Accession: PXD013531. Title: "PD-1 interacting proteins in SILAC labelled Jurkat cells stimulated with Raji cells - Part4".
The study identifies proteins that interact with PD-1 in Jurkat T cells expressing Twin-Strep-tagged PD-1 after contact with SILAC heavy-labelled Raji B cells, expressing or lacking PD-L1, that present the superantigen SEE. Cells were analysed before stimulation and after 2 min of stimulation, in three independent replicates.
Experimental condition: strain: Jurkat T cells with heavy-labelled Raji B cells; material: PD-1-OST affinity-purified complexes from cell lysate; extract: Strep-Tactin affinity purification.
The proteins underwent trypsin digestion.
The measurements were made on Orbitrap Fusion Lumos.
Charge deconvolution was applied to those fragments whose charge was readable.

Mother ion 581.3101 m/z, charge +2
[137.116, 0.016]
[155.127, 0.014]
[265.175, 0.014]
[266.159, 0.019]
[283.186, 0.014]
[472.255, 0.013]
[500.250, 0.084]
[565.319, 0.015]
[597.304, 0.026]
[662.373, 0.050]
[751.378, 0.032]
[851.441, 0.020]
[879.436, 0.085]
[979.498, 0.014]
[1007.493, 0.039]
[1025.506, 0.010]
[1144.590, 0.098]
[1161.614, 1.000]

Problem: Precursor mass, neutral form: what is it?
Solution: By the relation M = (m/z − 1.00728) × 2, M is 1160.606 Da.

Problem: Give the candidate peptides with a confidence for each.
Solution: R(+10)DFAPPGQQK(+8), 99%

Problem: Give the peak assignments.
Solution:
137.116  y1-H2O
155.127  y1
265.175  y2-H2O
266.159  y2-NH3
283.186  y2
472.255  a4
500.250  b4
565.319  y5
597.304  b5
662.373  y6
751.378  b7
851.441  a8
879.436  b8
979.498  a9
1007.493  b9
1161.614  prec

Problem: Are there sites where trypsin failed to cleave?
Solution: No site was missed.